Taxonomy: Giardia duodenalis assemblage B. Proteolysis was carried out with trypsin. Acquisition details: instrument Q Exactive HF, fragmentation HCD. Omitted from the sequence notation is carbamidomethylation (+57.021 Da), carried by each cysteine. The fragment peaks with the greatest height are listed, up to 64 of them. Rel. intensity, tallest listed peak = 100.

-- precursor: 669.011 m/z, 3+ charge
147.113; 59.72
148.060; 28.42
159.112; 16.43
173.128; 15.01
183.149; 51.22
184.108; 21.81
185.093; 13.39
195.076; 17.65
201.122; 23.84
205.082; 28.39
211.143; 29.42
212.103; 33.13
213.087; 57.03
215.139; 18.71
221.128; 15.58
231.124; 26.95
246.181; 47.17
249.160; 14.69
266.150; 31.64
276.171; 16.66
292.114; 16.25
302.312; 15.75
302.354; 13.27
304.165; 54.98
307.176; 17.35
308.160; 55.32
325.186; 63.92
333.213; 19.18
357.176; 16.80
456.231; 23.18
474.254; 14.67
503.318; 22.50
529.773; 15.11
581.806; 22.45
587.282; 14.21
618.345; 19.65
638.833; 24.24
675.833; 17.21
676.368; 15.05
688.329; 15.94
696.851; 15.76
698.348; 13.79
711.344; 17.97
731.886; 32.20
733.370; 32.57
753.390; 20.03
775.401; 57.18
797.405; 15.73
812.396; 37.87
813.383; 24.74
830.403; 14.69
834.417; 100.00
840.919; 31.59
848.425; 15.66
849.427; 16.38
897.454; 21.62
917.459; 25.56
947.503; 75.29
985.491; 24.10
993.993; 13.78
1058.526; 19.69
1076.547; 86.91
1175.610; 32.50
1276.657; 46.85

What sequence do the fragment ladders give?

The neutral mass of the precursor (m/z 669.011, 3+) is 2004.011 Da.

y series, C-terminal end first, starting from the mass of water plus a proton (19.018):
y1 147.113: +128.095 = K
y2 246.181: +99.068 = V
y4 503.318: +257.137 = a gap that fits E + K, or R + T (order open)
y5 618.345: +115.027 = D
y6 733.370: +115.025 = D
y7 834.417: +101.047 = T
y8 947.503: +113.086 = L/I
y9 1076.547: +129.044 = E
y10 1175.610: +99.063 = V
y11 1276.657: +101.047 = T
Step from the last y ion to MH+: 728.36 = a stretch of undetermined residues

Here is the b series, read from the N-terminus and starting from a proton (1.007):
b2 212.103: +211.096 = a gap that fits N + P (order open)
b3 325.186: +113.083 = L/I
b4 456.231: +131.045 = M
b? 830.403: +374.172 = a stretch of undetermined residues
b? 1058.526: +228.123 = a gap that fits D + L/I, or E + V (order open)

Between the cleavages of b 456.231 and y 1276.657, by the precursor mass: 273.14 = a stretch of undetermined residues

Sequence with mass gaps: (211.096 Da)LM(273.14 Da)TVELTDD(257.137 Da)VK. Mass does not tell L from I, so L stands for either.

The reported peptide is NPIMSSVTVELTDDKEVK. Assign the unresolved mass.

211.096: NP, 211.096 by calculation
273.14: SSV, 273.132 by calculation
257.137: KE, 257.138 by calculation
Peptide mass: 2004.009 Da (calculated).

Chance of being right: 99%
Ion assignments:
147.113	y1
246.181	y2
503.318	y4
618.345	y5
733.370	y6
834.417	y7
947.503	y8
474.254	y8^2
1076.547	y9
1175.610	y10
1276.657	y11
638.833	y11^2
731.886	y13^2
775.401	y14^2
840.919	y15^2
897.454	y16^2
212.103	b2
325.186	b3
456.231	b4
830.403	b8
1058.526	b10
529.773	y9-H2O^2
195.076	b2-NH3
307.176	b3-H2O
308.160	b3-NH3
711.344	b7-H2O
812.396	b8-H2O
813.383	b8-NH3
184.108	a2
173.128	VT-CO internal
183.149	PI-CO internal
201.122	VT internal
211.143	PI internal
215.139	LT internal